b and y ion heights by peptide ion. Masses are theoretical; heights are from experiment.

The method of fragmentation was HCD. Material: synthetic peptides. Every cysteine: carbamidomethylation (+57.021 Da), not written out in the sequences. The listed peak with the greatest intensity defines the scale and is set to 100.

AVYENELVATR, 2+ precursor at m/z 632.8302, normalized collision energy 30
171.113;32(b2+) 175.119;22(y1+) 276.167;6(y2+) 334.176;8(b3+) 347.204;33(y3+)
446.272;28(y4+) 547.777;7(y9++) 559.356;36(y5+) 688.399;30(y6+) 802.442;86(y7+)
931.484;59(y8+) 1094.548;100(y9+)

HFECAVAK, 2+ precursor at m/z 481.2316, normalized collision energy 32
147.113;68(y1+) 218.150;70(y2+) 285.135;67(b2+) 317.218;12(y3+) 323.126;9(b5++)
414.177;14(b3+) 548.286;13(y5+) 574.208;27(b4+) 645.245;100(b5+) 677.329;48(y6+)
744.313;59(b6+) 815.350;11(b7+) 824.397;72(y7+)

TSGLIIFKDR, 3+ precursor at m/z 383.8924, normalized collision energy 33
175.119;43(y1+) 189.087;12(b2+) 246.108;3(b3+) 283.158;9(y4++) 290.146;11(y2+)
339.700;18(y5++) 359.193;3(b4+) 396.242;26(y6++) 418.241;27(y3+) 452.784;6(y7++)
472.277;2(b5+) 481.295;20(y8++) 524.811;14(y9++) 565.309;100(y4+) 678.393;100(y5+)
791.477;34(y6+) 904.561;2(y7+)

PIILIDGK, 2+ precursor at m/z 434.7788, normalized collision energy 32
147.113;11(y1+) 204.134;74(y2+) 211.144;85(b2+) 319.161;72(y3+) 324.228;31(b3+)
432.245;52(y4+) 437.312;11(b4+) 545.329;52(y5+) 550.396;2(b5+) 658.413;100(y6+)
665.423;2(b6+) 771.497;33(y7+)

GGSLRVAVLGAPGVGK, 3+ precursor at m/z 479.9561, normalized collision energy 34
115.050;1(b2+) 147.113;4(y1+) 202.082;1(b3+) 204.134;16(y2+) 229.142;18(y5++)
236.137;1(b5++) 264.661;1(y6++) 285.672;2(b6++) 303.203;8(y3+) 315.166;1(b4+)
321.190;7(b7++) 349.713;2(y8++) 360.224;10(y4+) 370.724;2(b8++) 427.266;1(b9++)
455.777;1(b10++) 457.277;100(y5+) 471.267;15(b5+) 528.314;12(y6+) 562.351;1(y12++)
570.336;12(b6+) 585.336;67(y7+) 618.893;1(y13++) 641.373;48(b7+) 662.409;3(y14++)
698.420;21(y8+) 740.441;70(b8+) 797.488;5(y9+) 853.525;3(b9+) 868.525;1(y10+)
910.547;9(b10+) 981.584;2(b11+)

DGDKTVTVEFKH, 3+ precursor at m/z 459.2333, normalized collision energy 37
156.077;100(y1+) 173.056;5(b2+) 216.124;3(y3++) 284.172;13(y2+) 288.083;4(b3+)
359.174;1(b7++) 380.703;1(y6++) 416.178;9(b4+) 431.240;13(y3+) 517.225;22(b5+)
560.283;16(y4+) 602.322;1(y10++) 616.294;12(b6+) 659.351;6(y5+) 717.341;6(b7+)
760.399;4(y6+) 816.410;1(b8+)

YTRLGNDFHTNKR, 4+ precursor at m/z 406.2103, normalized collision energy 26
175.119;4(y1+) 209.132;1(y3++) 211.113;1(b3++) 259.656;2(y4++) 265.118;1(b2+)
267.655;1(b4++) 268.149;1(y6+++) 296.166;1(b5++) 303.214;1(y2+) 306.491;1(y7+++)
328.185;7(y5++) 344.505;1(y8+++) 353.188;1(b6++) 363.513;1(y9+++) 368.846;1(b9+++)
401.720;23(y6++) 410.701;1(b7++) 417.257;3(y3+) 421.219;1(b3+) 453.241;13(y11+++)
459.233;4(y7++) 486.924;100(y12+++) 516.255;3(y8++) 518.305;9(y4+) 534.303;1(b4+)
544.765;3(y9++) 552.765;1(b9++) 591.325;1(b5+) 601.307;1(y10++) 655.363;2(y5+)
705.368;1(b6+) 802.432;1(y6+) 820.395;1(b7+) 967.463;1(b8+)

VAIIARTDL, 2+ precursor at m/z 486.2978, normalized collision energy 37
132.102;2(y1+) 171.113;34(b2+) 247.129;1(y2+) 284.197;7(b3+) 344.703;1(y6++)
348.177;2(y3+) 504.278;6(y4+) 575.315;82(y5+) 624.419;1(b6+) 688.399;100(y6+)
801.483;51(y7+) 840.494;1(b8+) 872.520;31(y8+)

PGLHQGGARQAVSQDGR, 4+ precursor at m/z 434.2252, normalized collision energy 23
155.081;4(b2+) 175.119;3(y1+) 203.116;8(b4++) 232.140;56(y2+) 238.117;4(y4++)
267.145;28(b5++) 281.633;16(y5++) 292.160;2(b9+++) 295.656;7(b6++) 324.167;2(b7++)
334.846;2(b10+++) 347.167;36(y3+) 358.525;45(b11+++) 391.548;30(b12+++) 405.224;31(b4+)
420.558;25(b13+++) 430.715;8(y8++) 443.892;14(y13+++) 463.244;3(b14+++) 475.226;23(y4+)
489.578;16(y14+++) 501.587;18(b15+++) 501.765;15(b10++) 527.273;7(y15+++) 533.283;2(b5+)
537.284;100(b11++) 546.280;90(y16+++) 562.258;78(y5+) 572.794;22(y11++) 586.818;63(b12++)
601.305;87(y12++) 630.334;24(b13++) 661.326;3(y6+) 665.335;29(y13++) 694.363;5(b14++)
733.864;3(y14++)

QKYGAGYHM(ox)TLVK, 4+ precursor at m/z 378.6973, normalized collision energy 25
147.113;37(y1+) 246.181;18(y2+) 322.169;2(y8+++) 345.848;2(y9+++) 359.265;8(y3+)
372.707;38(y6++) 454.239;17(y7++) 460.313;9(y4+) 461.908;6(y12+++) 482.750;100(y8++)
518.268;17(y9++) 546.779;26(y10++) 577.258;2(b10++) 607.348;15(y5+) 628.311;23(y11++)
744.407;11(y6+)